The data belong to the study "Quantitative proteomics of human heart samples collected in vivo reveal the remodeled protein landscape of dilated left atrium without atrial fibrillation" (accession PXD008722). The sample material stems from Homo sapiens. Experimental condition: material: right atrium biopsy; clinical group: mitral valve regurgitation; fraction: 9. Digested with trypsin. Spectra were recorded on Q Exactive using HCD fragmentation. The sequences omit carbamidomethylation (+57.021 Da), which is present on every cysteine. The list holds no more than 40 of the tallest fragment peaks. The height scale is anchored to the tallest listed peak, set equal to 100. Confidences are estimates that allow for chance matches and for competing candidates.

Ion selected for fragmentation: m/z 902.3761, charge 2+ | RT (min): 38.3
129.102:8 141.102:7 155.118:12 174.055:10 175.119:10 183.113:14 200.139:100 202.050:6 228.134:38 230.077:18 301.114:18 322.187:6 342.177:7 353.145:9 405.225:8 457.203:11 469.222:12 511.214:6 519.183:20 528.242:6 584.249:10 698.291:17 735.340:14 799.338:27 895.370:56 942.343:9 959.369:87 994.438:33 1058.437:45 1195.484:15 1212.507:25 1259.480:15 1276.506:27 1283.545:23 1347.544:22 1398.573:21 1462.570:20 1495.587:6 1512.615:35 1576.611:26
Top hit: NINDAW(diox)VCTNDM(ox)FR
Certainty: very likely, 90%
Other candidates: n/a
Calculated monoisotopic mass: 1802.7352 Da | Precursor error: +1.3 ppm | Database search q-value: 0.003 | Protein's organism: Homo sapiens
Ions assigned: 200.139 -> a2, 959.369 -> y7, 895.370 -> y7-CH4SO, 1058.437 -> y8, 228.134 -> b2, 1512.615 -> y12-CH4SO, 994.438 -> y8-CH4SO, 1276.506 -> y9, 799.338 -> y6, 1576.611 -> y12, 1212.507 -> y9-CH4SO, 1283.545 -> y10-CH4SO, 1347.544 -> y10, 1398.573 -> y11-CH4SO, 1462.570 -> y11, 519.183 -> int NDAW(diox), 230.077 -> int ND, 301.114 -> int NDA, 698.291 -> y5, 1259.480 -> y9-NH3, 735.340 -> y6-CH4SO, 469.222 -> y3, 457.203 -> b4, 584.249 -> y4, 175.119 -> y1, 942.343 -> y7-NH3, 405.225 -> y3-CH4SO, 342.177 -> b3, 511.214 -> b5-NH3, 528.242 -> b5, 322.187 -> y2